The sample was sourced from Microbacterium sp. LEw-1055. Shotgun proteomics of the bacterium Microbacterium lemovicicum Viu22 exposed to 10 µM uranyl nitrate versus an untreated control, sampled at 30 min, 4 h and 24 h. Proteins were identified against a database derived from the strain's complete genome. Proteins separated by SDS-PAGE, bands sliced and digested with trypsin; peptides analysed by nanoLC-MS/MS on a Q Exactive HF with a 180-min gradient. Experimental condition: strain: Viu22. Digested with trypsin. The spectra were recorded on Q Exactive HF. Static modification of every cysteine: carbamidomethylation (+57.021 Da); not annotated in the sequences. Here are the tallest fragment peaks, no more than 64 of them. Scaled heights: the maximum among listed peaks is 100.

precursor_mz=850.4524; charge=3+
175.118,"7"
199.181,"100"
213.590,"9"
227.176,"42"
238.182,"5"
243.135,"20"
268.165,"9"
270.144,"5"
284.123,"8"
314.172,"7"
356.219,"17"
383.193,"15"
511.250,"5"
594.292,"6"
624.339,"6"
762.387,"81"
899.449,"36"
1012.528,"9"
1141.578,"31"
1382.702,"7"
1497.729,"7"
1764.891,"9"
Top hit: IIEATGVTPAVDQIELHPAYQQR, firm
PTMs: none | Theoretical neutral mass: 2548.3286 Da | Mass error: +2.7 ppm | Explained intensity: 94%
Assigned peaks:
175.118  y1
199.181  a2
227.176  b2
243.135  int. IE
268.165  int. PAV
270.144  int. TPA
314.172  int. IEA
356.219  b3
383.193  int. PAVD
511.250  int. PAVDQ
594.292  y4
762.387  y6
899.449  y7
1012.528  y8
1141.578  y9
1382.702  y11
1497.729  y12
1764.891  y15